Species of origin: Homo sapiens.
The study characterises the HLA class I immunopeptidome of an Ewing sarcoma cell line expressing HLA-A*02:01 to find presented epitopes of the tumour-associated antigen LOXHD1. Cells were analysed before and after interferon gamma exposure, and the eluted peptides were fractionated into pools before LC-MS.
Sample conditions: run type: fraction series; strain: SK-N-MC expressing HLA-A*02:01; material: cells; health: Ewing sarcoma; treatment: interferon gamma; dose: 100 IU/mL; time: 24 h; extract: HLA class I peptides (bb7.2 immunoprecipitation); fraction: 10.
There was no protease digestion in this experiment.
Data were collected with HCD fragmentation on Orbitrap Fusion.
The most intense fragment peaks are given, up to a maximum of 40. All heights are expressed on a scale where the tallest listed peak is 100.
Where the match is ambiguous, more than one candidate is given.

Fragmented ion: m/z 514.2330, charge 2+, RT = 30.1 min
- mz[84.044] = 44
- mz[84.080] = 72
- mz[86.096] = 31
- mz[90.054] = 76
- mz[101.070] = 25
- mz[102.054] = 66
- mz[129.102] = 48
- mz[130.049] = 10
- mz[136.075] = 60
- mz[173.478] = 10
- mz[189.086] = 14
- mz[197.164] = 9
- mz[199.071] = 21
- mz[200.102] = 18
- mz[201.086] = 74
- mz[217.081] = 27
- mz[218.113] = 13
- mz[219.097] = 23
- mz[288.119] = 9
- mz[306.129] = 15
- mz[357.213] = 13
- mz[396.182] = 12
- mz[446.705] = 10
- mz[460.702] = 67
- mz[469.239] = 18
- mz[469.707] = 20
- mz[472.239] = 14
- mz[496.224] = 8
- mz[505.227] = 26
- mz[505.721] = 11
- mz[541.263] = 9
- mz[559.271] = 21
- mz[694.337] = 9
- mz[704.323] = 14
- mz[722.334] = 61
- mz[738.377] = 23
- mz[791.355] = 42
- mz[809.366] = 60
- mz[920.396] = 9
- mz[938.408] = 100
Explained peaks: y1 +A = 90.054; y2 +E = 219.097; y3 +S = 306.129; b3 +KLD = 357.213; b4 +D = 472.239; b5 +S = 559.271; b6 +Y = 722.334; b7 +S = 809.366; b8 +E = 938.408; b8^2+ = 469.707; y2-H2O = 201.086; y3-H2O = 288.119; b5-H2O = 541.263; b6-H2O = 704.323; b7-H2O = 791.355; b7-H2O^2+ = 396.182; b8-H2O = 920.396; b8-H2O^2+ = 460.702; a6 = 694.337; precursor-H2O^2+ = 505.227; precursor-NH3^2+ = 505.721; SE-CO internal = 189.086; SE-H2O internal = 199.071; SE internal = 217.081; immonium E-H2O = 84.044; immonium K-NH3 = 84.080; immonium L/I = 86.096; immonium E = 102.054; immonium Y = 136.075
Shortlist: {"KLDDSYSEA": "almost certain, 99%"}
PTMs: none | Chemical formula: C43H66N10O19 | Error: +0.9 ppm | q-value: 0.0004 | Taxon: Homo sapiens | Observed mass: 1026.451 Da